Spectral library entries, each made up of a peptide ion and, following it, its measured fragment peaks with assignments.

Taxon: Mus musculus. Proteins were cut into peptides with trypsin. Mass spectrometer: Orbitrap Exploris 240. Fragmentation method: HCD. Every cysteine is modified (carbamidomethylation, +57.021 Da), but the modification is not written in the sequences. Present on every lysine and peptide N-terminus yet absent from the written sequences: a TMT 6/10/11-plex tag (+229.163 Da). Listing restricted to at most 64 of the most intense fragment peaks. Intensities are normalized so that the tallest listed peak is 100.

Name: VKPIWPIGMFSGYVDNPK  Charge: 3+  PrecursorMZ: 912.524
m/z:120.08 | height:10 | id:Imm-F; m/z:136.08 | height:8 | id:Imm-Y;
m/z:159.09 | height:9 | id:Imm-W; m/z:183.15 | height:10 | id:int PI-CO;
m/z:211.14 | height:5 | id:int PI; m/z:230.17 | height:29 | id:cleaved tag;
m/z:268.17 | height:11 | id:int PIG; m/z:301.24 | height:4 | id:a1;
m/z:308.12 | height:3 | id:int SGY; m/z:329.24 | height:6 | id:b1;
m/z:343.75 | height:13 | id:b2++; m/z:371.21 | height:4;
m/z:376.28 | height:18 | id:y1; m/z:399.21 | height:3 | id:int PIGM;
m/z:434.82 | height:28; m/z:448.33 | height:4;
m/z:448.82 | height:40 | id:b4++; m/z:455.32 | height:3 | id:y2-H2O;
m/z:473.33 | height:88 | id:y2; m/z:519.86 | height:8;
m/z:525.86 | height:5; m/z:527.86 | height:45;
m/z:531.38 | height:3; m/z:541.36 | height:5;
m/z:541.86 | height:100 | id:b5++; m/z:569.36 | height:5 | id:y3-H2O;
m/z:570.34 | height:4 | id:y3-NH3; m/z:576.39 | height:6;
m/z:587.37 | height:42 | id:y3; m/z:590.39 | height:16 | id:b6++;
m/z:632.93 | height:8; m/z:646.93 | height:26 | id:b7++;
m/z:658.50 | height:5 | id:a2; m/z:674.94 | height:3;
m/z:675.44 | height:55 | id:b8++; m/z:686.50 | height:32 | id:b2;
m/z:702.40 | height:33 | id:y4; m/z:726.96 | height:6;
m/z:740.96 | height:16 | id:b9++; m/z:754.48 | height:3 | id:int KPIW;
m/z:783.55 | height:3 | id:b3; m/z:800.50 | height:4;
m/z:801.46 | height:19 | id:y5; m/z:814.49 | height:6 | id:b10++;
m/z:849.00 | height:3 | id:b11-H2O++; m/z:858.01 | height:4 | id:b11++;
m/z:868.64 | height:13 | id:a4; m/z:877.51 | height:4 | id:b12-H2O++;
m/z:886.52 | height:4 | id:b12++; m/z:895.64 | height:4;
m/z:896.63 | height:26 | id:b4; m/z:964.53 | height:6 | id:y6;
m/z:1021.55 | height:15 | id:y7; m/z:1054.72 | height:18 | id:a5;
m/z:1082.71 | height:36 | id:b5; m/z:1091.55 | height:3 | id:y8-NH3;
m/z:1108.58 | height:20 | id:y8; m/z:1255.65 | height:8 | id:y9;
m/z:1292.85 | height:5 | id:b7; m/z:1349.87 | height:4 | id:b8;
m/z:1386.69 | height:3 | id:y10; m/z:1443.71 | height:11 | id:y11;
m/z:1480.91 | height:3 | id:b9; m/z:1653.85 | height:5 | id:y13
Confidence: secure

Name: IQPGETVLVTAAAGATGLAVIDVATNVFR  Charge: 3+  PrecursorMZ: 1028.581
m/z:110.07 | height:8; m/z:120.08 | height:15 | id:Imm-F;
m/z:136.08 | height:5; m/z:138.05 | height:23;
m/z:168.07 | height:7; m/z:173.09 | height:8 | id:int TA;
m/z:175.12 | height:17 | id:y1; m/z:183.11 | height:6 | id:int TV-H2O;
m/z:185.16 | height:5; m/z:201.12 | height:7 | id:int TV;
m/z:204.09 | height:10; m/z:230.17 | height:6 | id:cleaved tag;
m/z:244.13 | height:10 | id:int TAA; m/z:254.15 | height:7 | id:int VTA-H2O;
m/z:272.16 | height:5 | id:int VTA; m/z:296.20 | height:25;
m/z:322.19 | height:7 | id:y2; m/z:343.20 | height:6 | id:int VTAA;
m/z:343.25 | height:7 | id:b1; m/z:377.72 | height:5;
m/z:419.24 | height:27; m/z:421.26 | height:6 | id:y3;
m/z:428.24 | height:21; m/z:454.77 | height:5;
m/z:468.77 | height:73; m/z:471.31 | height:41 | id:b2;
m/z:477.78 | height:49; m/z:534.32 | height:73;
m/z:535.29 | height:7; m/z:583.85 | height:36;
m/z:625.37 | height:47; m/z:634.38 | height:31;
m/z:636.35 | height:19 | id:y5; m/z:660.89 | height:67;
m/z:669.89 | height:7; m/z:705.41 | height:18;
m/z:707.38 | height:20 | id:y6; m/z:740.93 | height:9;
m/z:754.43 | height:25 | id:b5; m/z:769.44 | height:5;
m/z:806.45 | height:58 | id:y7; m/z:837.47 | height:21 | id:b6-H2O;
m/z:855.48 | height:44 | id:b6; m/z:921.48 | height:28 | id:y8;
m/z:926.55 | height:5 | id:a7; m/z:936.53 | height:8 | id:b7-H2O;
m/z:954.54 | height:100 | id:b7; m/z:1034.56 | height:45 | id:y9;
m/z:1067.63 | height:68 | id:b8; m/z:1133.63 | height:47 | id:y10;
m/z:1166.70 | height:35 | id:b9; m/z:1204.67 | height:45 | id:y11;
m/z:1267.74 | height:11 | id:b10; m/z:1317.75 | height:17 | id:y12;
m/z:1338.78 | height:8 | id:b11; m/z:1374.77 | height:45 | id:y13;
m/z:1409.82 | height:10 | id:b12; m/z:1475.82 | height:30 | id:y14;
m/z:1480.86 | height:9 | id:b13; m/z:1537.88 | height:5 | id:b14;
m/z:1546.86 | height:9 | id:y15; m/z:1603.88 | height:25 | id:y16;
m/z:1674.91 | height:10 | id:y17; m/z:1745.95 | height:5 | id:y18
Confidence: secure

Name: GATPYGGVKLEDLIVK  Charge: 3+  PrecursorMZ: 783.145
m/z:110.07 | height:8; m/z:120.08 | height:5;
m/z:121.74 | height:4; m/z:121.80 | height:5;
m/z:136.08 | height:6 | id:Imm-Y; m/z:176.16 | height:8;
m/z:188.16 | height:7; m/z:230.17 | height:75 | id:cleaved tag;
m/z:287.19 | height:13 | id:b1; m/z:330.23 | height:12 | id:a2;
m/z:358.23 | height:26 | id:b2; m/z:376.28 | height:53 | id:y1;
m/z:415.25 | height:8; m/z:431.28 | height:14 | id:a3;
m/z:459.28 | height:47 | id:b3; m/z:475.34 | height:36 | id:y2;
m/z:588.43 | height:18 | id:y3; m/z:631.39 | height:8;
m/z:645.38 | height:22 | id:b9++; m/z:687.93 | height:4;
m/z:688.43 | height:5; m/z:691.40 | height:4 | id:a5;
m/z:701.51 | height:45 | id:y4; m/z:701.93 | height:10 | id:b10++;
m/z:708.46 | height:11 | id:y8++; m/z:719.39 | height:9 | id:b5;
m/z:766.45 | height:12 | id:b11++; m/z:768.47 | height:8;
m/z:775.45 | height:4; m/z:776.41 | height:6 | id:b6;
m/z:777.14 | height:8 | id:precursor-H2O+++; m/z:777.47 | height:14 | id:precursor-NH3+++;
m/z:786.51 | height:6 | id:y10++; m/z:801.95 | height:4;
m/z:815.02 | height:12 | id:y11++; m/z:816.54 | height:17 | id:y5;
m/z:823.96 | height:81 | id:b12++; m/z:833.43 | height:12 | id:b7;
m/z:866.51 | height:5; m/z:880.50 | height:27 | id:b13++;
m/z:904.51 | height:4 | id:a8; m/z:923.05 | height:4;
m/z:932.50 | height:8 | id:b8; m/z:937.04 | height:22 | id:b14++;
m/z:945.08 | height:33 | id:y13++; m/z:945.58 | height:53 | id:y6;
m/z:949.53 | height:5; m/z:986.58 | height:11 | id:b15++;
m/z:995.60 | height:10 | id:y14++; m/z:1058.66 | height:14 | id:y7;
m/z:1059.63 | height:11; m/z:1073.63 | height:8;
m/z:1086.64 | height:10; m/z:1095.15 | height:41;
m/z:1095.65 | height:100; m/z:1188.65 | height:9;
m/z:1258.80 | height:4; m/z:1488.79 | height:5;
m/z:1489.79 | height:10; m/z:1646.91 | height:4 | id:b12;
m/z:1731.02 | height:4; m/z:1732.02 | height:9;
m/z:2031.17 | height:5; m/z:2033.17 | height:7
Confidence: secure

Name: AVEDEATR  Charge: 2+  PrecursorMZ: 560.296
m/z:110.07 | height:12; m/z:112.09 | height:13 | id:Imm-R-NH3;
m/z:113.07 | height:4; m/z:115.09 | height:11;
m/z:116.07 | height:14; m/z:144.08 | height:5;
m/z:157.11 | height:5 | id:y1-H2O; m/z:158.09 | height:25 | id:y1-NH3;
m/z:173.09 | height:5 | id:int AT; m/z:173.15 | height:5;
m/z:175.12 | height:96 | id:y1; m/z:186.15 | height:4;
m/z:188.16 | height:9; m/z:201.09 | height:4 | id:int EA;
m/z:230.17 | height:61 | id:cleaved tag; m/z:245.08 | height:5 | id:int ED;
m/z:259.14 | height:20 | id:y2-NH3; m/z:273.21 | height:14 | id:a1;
m/z:276.17 | height:5 | id:y2; m/z:301.21 | height:25 | id:b1;
m/z:312.17 | height:4; m/z:330.18 | height:4 | id:y3-NH3;
m/z:338.18 | height:6; m/z:347.20 | height:33 | id:y3;
m/z:349.23 | height:4; m/z:359.21 | height:4;
m/z:372.28 | height:5 | id:a2; m/z:376.28 | height:13;
m/z:396.26 | height:5; m/z:400.28 | height:23 | id:b2;
m/z:424.25 | height:12; m/z:447.31 | height:6;
m/z:458.23 | height:6 | id:y4-H2O; m/z:460.27 | height:5;
m/z:472.30 | height:4; m/z:476.25 | height:80 | id:y4;
m/z:529.32 | height:23 | id:b3; m/z:537.79 | height:4;
m/z:538.28 | height:4; m/z:538.64 | height:7;
m/z:538.78 | height:7; m/z:538.98 | height:4;
m/z:551.29 | height:10 | id:precursor-H2O++; m/z:572.36 | height:6;
m/z:590.27 | height:3; m/z:591.27 | height:21 | id:y5;
m/z:600.36 | height:6; m/z:644.34 | height:100 | id:b4;
m/z:714.40 | height:4; m/z:720.31 | height:10 | id:y6;
m/z:745.39 | height:20 | id:a5; m/z:773.39 | height:64 | id:b5;
m/z:816.43 | height:7 | id:a6; m/z:819.38 | height:24 | id:y7;
m/z:844.42 | height:38 | id:b6; m/z:847.36 | height:8;
m/z:890.42 | height:21; m/z:917.48 | height:5;
m/z:927.46 | height:7 | id:b7-H2O; m/z:944.43 | height:11;
m/z:947.44 | height:11; m/z:960.47 | height:6;
m/z:961.46 | height:58; m/z:964.47 | height:54
Confidence: secure